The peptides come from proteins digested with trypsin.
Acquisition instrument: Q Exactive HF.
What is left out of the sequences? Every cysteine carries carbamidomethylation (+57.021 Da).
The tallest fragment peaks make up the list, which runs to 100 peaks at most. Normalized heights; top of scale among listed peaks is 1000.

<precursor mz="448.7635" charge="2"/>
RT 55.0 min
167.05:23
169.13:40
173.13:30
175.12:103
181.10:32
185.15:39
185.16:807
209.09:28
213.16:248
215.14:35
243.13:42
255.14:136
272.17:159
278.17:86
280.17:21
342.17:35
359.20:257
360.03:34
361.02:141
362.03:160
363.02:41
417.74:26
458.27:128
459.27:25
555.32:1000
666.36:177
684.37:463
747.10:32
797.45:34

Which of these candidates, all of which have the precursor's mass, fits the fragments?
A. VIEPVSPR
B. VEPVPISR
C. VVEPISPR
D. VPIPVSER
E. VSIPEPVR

Answer: A
Tally of matched b and y ions: 9 for A, 2 for B, 4 for C, 2 for D and 2 for E.

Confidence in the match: confident, 99%
Matched peaks: 175.12 [y1] | 185.16 [a2] | 213.16 [b2] | 215.14 [int IE-CO] | 243.13 [int IE] | 255.14 [y2-NH3] | 272.17 [y2] | 278.17 [y5^2+] | 342.17 [y3-NH3] | 359.20 [y3] | 458.27 [y4] | 555.32 [y5] | 666.36 [y6-H2O] | 684.37 [y6] | 797.45 [y7]